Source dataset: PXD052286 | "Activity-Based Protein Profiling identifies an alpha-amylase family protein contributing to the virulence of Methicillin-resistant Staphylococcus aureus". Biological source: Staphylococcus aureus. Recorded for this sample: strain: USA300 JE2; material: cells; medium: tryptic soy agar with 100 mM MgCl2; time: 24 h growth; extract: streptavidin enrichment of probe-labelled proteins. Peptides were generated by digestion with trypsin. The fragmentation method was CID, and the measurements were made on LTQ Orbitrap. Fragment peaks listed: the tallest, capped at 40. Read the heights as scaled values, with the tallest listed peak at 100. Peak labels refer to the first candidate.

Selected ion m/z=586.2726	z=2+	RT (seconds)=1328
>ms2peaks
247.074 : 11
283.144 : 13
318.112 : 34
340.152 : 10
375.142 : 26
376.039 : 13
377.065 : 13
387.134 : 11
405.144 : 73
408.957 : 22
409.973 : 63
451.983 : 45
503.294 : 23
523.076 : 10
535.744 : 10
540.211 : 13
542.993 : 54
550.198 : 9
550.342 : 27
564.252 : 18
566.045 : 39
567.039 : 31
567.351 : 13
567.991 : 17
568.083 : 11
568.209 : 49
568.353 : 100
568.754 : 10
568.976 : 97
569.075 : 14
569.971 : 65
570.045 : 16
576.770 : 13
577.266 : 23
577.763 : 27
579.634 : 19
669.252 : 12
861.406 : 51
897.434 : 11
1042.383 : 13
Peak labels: 503.294 [y5+] | 861.406 [y8+ +DNE] | 540.211 [b4+] | 669.252 [b5+ +E] | 283.144 [a2+] | 577.266 [p-H2O++] | 577.763 [p-NH3++]
Best hit: FYDNEASLGR
Match probability: 60%
Neutral mass: 1170.531 Da